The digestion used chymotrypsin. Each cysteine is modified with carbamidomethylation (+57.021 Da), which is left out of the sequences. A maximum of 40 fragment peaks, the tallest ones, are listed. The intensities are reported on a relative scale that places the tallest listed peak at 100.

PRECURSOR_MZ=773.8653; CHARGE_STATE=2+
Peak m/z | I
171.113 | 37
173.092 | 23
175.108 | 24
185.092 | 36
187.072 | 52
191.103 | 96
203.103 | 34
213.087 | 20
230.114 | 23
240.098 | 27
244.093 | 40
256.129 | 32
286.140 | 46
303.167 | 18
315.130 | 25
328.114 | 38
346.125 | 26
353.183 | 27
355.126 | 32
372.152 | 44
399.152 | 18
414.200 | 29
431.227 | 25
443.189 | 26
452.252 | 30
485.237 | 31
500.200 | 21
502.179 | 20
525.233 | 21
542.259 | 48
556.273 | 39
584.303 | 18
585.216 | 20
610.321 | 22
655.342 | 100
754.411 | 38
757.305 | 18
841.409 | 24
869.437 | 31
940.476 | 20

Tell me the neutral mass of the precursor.
The m/z less the proton mass (1.00728), all multiplied by 2, is 1545.716 Da.

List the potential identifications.
1. VADQQLVDAADETTA [0.99]

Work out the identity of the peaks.
171.113,b2
173.092,y2-H2O
191.103,y2
286.140,b3
315.130,int ADQ
328.114,int DET-H2O
346.125,int DET
372.152,int DQQ
414.200,b4
443.189,int ADQQ
485.237,int DQQL
525.233,b5-NH3
542.259,b5
655.342,b6
754.411,b7
869.437,b8
940.476,b9